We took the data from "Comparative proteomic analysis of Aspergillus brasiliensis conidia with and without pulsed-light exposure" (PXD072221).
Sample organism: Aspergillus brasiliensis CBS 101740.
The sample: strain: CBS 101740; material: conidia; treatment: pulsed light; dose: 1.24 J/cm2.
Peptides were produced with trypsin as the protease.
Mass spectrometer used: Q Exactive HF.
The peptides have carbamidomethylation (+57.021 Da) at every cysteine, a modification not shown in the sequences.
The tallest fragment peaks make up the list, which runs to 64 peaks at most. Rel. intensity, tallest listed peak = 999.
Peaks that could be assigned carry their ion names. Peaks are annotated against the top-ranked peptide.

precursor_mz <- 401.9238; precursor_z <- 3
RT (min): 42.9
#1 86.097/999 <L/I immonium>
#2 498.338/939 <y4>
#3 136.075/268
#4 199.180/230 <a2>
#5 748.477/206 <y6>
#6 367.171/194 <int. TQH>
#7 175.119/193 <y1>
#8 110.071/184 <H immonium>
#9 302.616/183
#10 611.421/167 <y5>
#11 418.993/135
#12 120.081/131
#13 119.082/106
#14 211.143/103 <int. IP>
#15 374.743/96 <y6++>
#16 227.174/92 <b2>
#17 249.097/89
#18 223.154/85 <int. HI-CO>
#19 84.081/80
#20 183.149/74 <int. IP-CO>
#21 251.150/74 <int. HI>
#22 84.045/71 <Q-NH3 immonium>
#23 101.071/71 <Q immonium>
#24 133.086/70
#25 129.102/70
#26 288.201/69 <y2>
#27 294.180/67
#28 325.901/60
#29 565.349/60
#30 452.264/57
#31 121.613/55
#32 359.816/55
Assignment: ILTQHIPILR
Confidence in the match: almost certain
Formula: C56H98N16O13; Precursor error: -0.3 ppm; Intensity explained: 72%; Bond coverage: 6 of 9; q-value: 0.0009; From protein: Glutathione S-transferase (ASPBRDRAFT_126401, A0A1L9UJC9); Taxon: Aspergillus brasiliensis; Neutral mass: 1202.750 Da; Order not shown by the fragments: T3-Q4, P7-I8